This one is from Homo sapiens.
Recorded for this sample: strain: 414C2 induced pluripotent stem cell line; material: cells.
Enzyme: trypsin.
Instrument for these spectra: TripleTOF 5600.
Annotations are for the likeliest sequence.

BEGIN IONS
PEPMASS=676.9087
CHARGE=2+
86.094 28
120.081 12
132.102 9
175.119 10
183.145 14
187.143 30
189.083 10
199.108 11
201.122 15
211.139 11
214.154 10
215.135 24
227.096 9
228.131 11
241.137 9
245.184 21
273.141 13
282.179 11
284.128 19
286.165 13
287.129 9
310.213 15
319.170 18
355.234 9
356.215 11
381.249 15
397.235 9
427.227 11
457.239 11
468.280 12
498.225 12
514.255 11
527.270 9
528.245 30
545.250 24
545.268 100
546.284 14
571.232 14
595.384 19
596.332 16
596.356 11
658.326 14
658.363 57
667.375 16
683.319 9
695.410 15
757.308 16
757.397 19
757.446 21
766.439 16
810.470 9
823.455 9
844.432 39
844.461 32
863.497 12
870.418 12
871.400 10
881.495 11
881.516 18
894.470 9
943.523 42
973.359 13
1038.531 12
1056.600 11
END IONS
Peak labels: y1 +I (132.10), y2 +L (245.18), b2 +TI (215.14), b6 (595.38), b9 +ASG (810.47), b10 +A (881.52), y3-H2O (355.23), y3-NH3 (356.22), b10-H2O (863.50), a2 (187.14), Imm-L/I (86.09)
Peptide matches:
1. TIAPLVASGAVQLI: 0.90
Modifications: none | Molecular formula: C62H109N15O18 | Calculated mass: 1351.8075 Da | Precursor mass error: -3.4 ppm | Matched intensity: 17% | Backbone bonds with an ion: 6 of 13 | Protein: DNA replication complex GINS protein SLD5 (GINS4, Q9BRT9) | Species: Homo sapiens | Order not shown by the fragments: T1-I2, A3-V6, A7-G9, V11-Q12